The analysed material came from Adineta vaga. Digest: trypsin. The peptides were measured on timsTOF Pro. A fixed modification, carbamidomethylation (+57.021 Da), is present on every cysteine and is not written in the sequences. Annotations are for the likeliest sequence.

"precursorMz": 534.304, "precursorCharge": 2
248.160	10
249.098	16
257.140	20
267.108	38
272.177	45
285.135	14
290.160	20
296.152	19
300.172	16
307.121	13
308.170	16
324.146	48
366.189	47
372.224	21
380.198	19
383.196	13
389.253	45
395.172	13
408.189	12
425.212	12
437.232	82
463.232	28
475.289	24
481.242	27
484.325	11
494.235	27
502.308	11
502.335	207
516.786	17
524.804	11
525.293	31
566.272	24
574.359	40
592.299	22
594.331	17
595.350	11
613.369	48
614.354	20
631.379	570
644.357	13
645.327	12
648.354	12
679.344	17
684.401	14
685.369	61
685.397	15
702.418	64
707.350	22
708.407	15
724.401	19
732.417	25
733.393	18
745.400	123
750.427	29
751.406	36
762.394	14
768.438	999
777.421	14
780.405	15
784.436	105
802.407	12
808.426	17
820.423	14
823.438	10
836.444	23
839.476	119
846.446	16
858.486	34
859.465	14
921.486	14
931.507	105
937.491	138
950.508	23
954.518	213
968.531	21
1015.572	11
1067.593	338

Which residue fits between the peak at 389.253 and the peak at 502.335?
Delta = 113.082; match: leucine or isoleucine (L/I) (residue mass 113.084).

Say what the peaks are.
y3 = 389.253; y4 = 502.335; y5 = 631.379; y6 = 768.438; y7 = 954.518; b2 = 300.172; b3 = 437.232; b4 = 566.272; b6 = 780.405; y3-NH3 = 372.224; y4-H2O = 484.325; y5-H2O = 613.369; y5-NH3 = 614.354; y6-H2O = 750.427; y6-NH3 = 751.406; y7-NH3 = 937.491; b6-H2O = 762.394; a2 = 272.177; precursor-H2O^2 = 525.293; internal-HE-H2O = 249.098; internal-HE = 267.108; internal-WH-CO = 296.152; internal-WH = 324.146; internal-HELT = 481.242

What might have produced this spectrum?
LWHELTLR
Confidence in the match: high
Close rivals: none found

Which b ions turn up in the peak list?
b2, b3, b4 and b6.

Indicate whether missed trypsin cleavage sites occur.
No site was missed.